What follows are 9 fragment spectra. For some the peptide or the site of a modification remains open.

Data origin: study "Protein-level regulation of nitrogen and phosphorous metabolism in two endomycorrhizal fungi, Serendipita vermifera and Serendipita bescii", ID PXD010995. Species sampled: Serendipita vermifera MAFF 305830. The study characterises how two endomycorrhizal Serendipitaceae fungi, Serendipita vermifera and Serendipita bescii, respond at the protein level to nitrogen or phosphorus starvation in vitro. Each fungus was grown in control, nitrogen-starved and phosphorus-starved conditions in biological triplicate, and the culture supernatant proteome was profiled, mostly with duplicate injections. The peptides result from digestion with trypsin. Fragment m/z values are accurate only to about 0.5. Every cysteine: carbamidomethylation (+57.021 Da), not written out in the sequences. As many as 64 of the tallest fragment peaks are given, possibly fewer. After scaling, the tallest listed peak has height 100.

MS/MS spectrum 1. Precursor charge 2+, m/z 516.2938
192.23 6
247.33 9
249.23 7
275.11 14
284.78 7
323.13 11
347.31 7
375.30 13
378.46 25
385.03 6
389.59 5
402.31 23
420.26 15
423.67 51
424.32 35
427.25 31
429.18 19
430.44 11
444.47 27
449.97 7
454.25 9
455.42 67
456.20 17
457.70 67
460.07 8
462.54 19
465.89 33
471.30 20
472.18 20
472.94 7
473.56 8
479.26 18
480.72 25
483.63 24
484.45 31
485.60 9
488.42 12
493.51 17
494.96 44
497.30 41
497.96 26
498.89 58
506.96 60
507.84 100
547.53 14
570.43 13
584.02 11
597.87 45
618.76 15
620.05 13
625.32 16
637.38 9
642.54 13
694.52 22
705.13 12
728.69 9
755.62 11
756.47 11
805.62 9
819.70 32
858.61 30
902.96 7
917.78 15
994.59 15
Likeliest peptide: unassigned

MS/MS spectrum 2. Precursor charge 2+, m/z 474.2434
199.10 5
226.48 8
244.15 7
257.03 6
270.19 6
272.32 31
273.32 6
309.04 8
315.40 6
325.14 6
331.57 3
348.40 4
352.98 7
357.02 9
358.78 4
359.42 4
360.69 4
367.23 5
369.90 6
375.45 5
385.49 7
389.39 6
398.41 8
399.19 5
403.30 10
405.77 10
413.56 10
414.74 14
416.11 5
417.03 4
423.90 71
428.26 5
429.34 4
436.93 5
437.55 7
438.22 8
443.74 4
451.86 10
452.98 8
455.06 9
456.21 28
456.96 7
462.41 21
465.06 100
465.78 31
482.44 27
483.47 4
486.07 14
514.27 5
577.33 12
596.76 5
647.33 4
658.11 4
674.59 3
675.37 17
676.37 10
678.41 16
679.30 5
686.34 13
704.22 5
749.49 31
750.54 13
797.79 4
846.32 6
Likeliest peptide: TPATDFAPK (high)
Explained intensity: 43%
Bond coverage: 7 of 8
Annotated peaks: 244.15 is y2, 315.40 is y3, 462.41 is y4, 577.33 is y5, 678.41 is y6, 749.49 is y7, 423.90 is y8++, 199.10 is b2, 270.19 is b3, 486.07 is b5, 686.34 is b7-H2O, 465.06 is prec-H2O++, 679.30 is y6 isotope, 750.54 is y7 isotope

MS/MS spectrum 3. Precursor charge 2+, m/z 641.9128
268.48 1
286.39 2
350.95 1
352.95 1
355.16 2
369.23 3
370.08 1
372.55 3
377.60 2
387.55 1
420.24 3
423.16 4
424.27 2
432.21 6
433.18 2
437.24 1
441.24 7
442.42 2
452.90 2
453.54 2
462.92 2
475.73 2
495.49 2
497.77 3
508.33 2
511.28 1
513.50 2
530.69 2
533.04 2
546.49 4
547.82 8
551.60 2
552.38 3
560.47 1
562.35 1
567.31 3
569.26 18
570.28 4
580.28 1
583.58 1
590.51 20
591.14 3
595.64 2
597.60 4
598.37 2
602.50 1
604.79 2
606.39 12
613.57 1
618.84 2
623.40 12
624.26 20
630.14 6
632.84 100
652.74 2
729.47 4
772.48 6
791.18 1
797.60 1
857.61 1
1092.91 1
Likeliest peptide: none found

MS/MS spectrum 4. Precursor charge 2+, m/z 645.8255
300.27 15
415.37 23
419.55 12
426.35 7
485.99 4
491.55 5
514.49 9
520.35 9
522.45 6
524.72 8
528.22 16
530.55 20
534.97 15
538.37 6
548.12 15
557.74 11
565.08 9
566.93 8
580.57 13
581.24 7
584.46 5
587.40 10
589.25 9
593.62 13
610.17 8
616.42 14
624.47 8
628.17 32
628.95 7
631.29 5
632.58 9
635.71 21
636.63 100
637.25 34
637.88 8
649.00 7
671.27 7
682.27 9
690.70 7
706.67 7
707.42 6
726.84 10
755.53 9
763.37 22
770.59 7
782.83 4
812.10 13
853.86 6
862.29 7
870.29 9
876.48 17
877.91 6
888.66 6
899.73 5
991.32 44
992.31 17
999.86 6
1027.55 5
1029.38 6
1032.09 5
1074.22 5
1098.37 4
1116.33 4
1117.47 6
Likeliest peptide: LWDLNTGNTTR (very high)
Explained intensity: 37%
Bond coverage: 5 of 10
Annotated peaks: 548.12 is y5, 763.37 is y7, 876.48 is y8, 991.32 is y9, 589.25 is y10++, 300.27 is b2, 415.37 is b3, 528.22 is b4, 631.29 is y6-H2O, 636.63 is prec-H2O++, 992.31 is y9 isotope

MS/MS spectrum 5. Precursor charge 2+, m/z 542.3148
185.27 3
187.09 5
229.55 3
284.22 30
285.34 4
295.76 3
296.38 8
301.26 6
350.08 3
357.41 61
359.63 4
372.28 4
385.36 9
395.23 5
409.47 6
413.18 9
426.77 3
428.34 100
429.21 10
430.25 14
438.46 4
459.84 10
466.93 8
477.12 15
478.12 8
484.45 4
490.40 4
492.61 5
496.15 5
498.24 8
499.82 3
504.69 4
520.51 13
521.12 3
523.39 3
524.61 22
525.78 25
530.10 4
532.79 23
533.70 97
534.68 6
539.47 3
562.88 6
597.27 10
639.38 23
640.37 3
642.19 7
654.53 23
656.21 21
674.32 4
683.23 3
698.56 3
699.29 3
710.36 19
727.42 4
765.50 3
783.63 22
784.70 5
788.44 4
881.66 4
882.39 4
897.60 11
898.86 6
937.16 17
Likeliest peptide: VSQLPEAIAR (low)
Annotated peaks: 430.25 is y4, 656.21 is y6, 385.36 is y7++, 897.60 is y8, 187.09 is b2, 428.34 is b4, 654.53 is b6, 413.18 is y4-NH3, 639.38 is y6-NH3, 533.70 is prec-H2O++, 429.21 is b4 isotope, 640.37 is y6-NH3 isotope

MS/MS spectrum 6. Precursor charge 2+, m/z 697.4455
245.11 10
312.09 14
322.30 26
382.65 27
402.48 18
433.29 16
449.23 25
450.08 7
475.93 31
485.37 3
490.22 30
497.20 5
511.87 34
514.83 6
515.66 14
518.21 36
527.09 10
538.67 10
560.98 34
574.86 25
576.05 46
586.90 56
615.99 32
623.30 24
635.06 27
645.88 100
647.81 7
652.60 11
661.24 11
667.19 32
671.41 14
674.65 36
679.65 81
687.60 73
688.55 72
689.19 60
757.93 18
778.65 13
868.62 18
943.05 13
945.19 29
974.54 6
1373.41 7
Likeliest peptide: no confident match

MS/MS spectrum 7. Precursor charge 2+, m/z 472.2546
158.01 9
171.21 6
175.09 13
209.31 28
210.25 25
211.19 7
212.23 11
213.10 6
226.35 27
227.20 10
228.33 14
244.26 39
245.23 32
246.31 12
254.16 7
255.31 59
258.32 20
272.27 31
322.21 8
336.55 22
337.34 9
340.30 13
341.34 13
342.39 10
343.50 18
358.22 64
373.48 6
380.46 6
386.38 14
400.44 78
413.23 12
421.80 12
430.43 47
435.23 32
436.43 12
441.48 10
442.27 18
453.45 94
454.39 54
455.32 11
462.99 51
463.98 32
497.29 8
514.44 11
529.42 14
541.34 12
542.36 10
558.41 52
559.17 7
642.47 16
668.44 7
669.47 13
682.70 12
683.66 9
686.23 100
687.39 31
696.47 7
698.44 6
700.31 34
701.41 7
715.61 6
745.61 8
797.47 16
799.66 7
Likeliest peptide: SGIQQWPK (high)
Explained intensity: 40%
Bond coverage: 6 of 7
Annotated peaks: 244.26 is y2, 430.43 is y3, 558.41 is y4, 686.23 is y5, 799.66 is y6, 400.44 is y6++, 258.32 is b3, 386.38 is b4, 514.44 is b5, 700.31 is b6, 797.47 is b7, 413.23 is y3-NH3, 541.34 is y4-NH3, 668.44 is y5-H2O, 669.47 is y5-NH3, 497.29 is b5-NH3, 462.99 is prec-H2O++, 687.39 is y5 isotope, 701.41 is b6 isotope

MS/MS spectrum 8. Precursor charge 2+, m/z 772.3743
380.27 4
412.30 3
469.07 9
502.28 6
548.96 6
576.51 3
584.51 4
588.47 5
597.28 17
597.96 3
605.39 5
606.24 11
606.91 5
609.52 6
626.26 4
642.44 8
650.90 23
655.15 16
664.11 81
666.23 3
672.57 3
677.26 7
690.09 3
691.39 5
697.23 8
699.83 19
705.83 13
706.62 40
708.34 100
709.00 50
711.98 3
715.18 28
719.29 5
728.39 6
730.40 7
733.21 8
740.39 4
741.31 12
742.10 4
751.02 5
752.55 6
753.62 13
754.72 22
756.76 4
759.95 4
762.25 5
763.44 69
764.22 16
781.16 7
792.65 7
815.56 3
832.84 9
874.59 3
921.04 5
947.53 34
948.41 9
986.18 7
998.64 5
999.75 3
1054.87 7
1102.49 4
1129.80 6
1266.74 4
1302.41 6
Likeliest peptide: none found

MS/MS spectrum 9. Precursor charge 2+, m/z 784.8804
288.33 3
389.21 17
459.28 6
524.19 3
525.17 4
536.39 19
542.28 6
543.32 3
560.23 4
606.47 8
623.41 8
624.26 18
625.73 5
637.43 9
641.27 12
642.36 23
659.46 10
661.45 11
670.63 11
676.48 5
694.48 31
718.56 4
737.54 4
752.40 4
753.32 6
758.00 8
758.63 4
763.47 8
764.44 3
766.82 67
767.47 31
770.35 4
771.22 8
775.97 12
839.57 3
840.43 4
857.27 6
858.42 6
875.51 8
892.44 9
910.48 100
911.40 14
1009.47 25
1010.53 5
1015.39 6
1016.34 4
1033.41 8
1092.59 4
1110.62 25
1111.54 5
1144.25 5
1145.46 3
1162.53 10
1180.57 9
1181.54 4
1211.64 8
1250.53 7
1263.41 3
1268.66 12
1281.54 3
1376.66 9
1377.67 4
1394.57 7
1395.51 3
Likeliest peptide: not identified